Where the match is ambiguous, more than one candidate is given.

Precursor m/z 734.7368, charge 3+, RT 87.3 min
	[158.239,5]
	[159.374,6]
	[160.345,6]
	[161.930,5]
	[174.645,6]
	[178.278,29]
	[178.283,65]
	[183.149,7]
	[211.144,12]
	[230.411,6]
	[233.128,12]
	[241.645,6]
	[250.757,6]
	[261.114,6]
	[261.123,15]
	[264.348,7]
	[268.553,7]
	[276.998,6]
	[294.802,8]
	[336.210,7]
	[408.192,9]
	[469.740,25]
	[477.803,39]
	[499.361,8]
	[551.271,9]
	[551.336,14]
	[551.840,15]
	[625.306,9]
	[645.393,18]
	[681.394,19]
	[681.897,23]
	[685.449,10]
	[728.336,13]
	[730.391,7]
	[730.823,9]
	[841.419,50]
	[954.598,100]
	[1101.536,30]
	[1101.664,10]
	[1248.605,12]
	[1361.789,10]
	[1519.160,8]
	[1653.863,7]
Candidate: EHNISFIPYFPLVSGLLAGK
Confidence: 0.90
Mods: none; Monoisotopic mass: 2201.1885 Da; Precursor error: +0.0 ppm; Bonds covered: 6 of 19; Protein match: Aldo-keto reductase IolS (iolS, P46336); Species: Bacillus subtilis; Stretches of unproven order: E1-F6, P11-V13, S14-K20
Assigned peaks: y7 (645.393), y10 (954.598), y10^2 (477.803), y11 (1101.664), y11^2 (551.336), y13 (1361.789), y13^2 (681.394), b6 (728.336), b7 (841.419), b8^2 (469.740), b9 (1101.536), b9^2 (551.271), b10 (1248.605), int IP-28 (183.149), int IP (211.144), int PY-28 (233.128), int PY (261.123), int PYF (408.192), y11^2 13C (551.840), y13^2 13C (681.897)

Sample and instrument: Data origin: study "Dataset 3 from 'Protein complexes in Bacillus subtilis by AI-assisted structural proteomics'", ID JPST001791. Biological source: Bacillus subtilis subsp. subtilis str. 168. The sample: strain: 168; material: cells, soluble proteome; treatment: in-cell crosslinking with DSSO; extract: crosslinked peptides enriched by cation exchange and size exclusion chromatography. The sample was digested using trypsin. The measurements were made on Orbitrap Fusion Lumos.